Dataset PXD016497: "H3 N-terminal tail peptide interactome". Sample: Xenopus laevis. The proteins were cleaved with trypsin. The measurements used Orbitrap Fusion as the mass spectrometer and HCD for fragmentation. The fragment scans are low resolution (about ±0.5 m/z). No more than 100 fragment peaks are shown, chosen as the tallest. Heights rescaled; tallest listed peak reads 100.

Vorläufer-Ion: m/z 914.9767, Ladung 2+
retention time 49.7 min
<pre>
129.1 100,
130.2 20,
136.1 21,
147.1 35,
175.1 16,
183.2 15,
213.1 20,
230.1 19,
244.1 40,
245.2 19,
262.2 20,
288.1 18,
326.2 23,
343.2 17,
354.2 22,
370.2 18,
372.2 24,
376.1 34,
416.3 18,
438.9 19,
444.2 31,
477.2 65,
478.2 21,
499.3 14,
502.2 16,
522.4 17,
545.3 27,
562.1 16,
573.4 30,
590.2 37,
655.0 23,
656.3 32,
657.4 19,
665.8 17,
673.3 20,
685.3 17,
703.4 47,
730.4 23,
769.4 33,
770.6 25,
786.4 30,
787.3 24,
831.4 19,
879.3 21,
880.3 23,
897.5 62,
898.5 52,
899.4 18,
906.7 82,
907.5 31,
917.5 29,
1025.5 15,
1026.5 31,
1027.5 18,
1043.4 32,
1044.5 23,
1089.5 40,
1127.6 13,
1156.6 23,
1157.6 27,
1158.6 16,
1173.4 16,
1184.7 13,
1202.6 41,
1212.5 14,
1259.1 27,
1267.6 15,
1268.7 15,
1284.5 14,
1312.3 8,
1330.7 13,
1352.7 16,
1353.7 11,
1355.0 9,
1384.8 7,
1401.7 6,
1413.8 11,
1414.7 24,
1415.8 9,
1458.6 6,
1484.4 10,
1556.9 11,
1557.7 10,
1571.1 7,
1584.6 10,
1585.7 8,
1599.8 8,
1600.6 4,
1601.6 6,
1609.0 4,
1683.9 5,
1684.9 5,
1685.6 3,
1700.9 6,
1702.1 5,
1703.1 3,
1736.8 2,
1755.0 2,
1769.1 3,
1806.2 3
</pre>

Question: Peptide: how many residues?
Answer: Number of residues: 15.

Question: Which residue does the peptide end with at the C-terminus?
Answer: That is lysine (K).

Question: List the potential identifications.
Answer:
  KTWEQIQPDLLTNDK (high, 99%)

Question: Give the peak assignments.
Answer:
y1-H2O 129.1
y1 147.1
b2-NH3 213.1
b2 230.1
y2-H2O 244.1
y2 262.2
y3 376.1
b3 416.3
y4 477.2
y4+i 478.2
y9^2 522.4
b4 545.3
y5 590.2
b5-NH3 656.3
b5 673.3
y6-H2O 685.3
y6 703.4
b6-NH3 769.4
b6 786.4
b7-NH3 or y8-H2O 897.5
y9-H2O 1025.5
y9-NH3 1026.5
y9-NH3+i 1027.5
y9 1043.4
y9+i 1044.5
y10 1156.6
y11-NH3 1267.6
y11-NH3+i 1268.7
b11 1352.7
b11+i 1353.7
y12 1413.8
y13 1599.8
y14-NH3 1683.9
y14-NH3+i 1684.9
y14 1700.9

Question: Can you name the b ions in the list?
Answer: b2, b3, b4, b5, b6 and b11.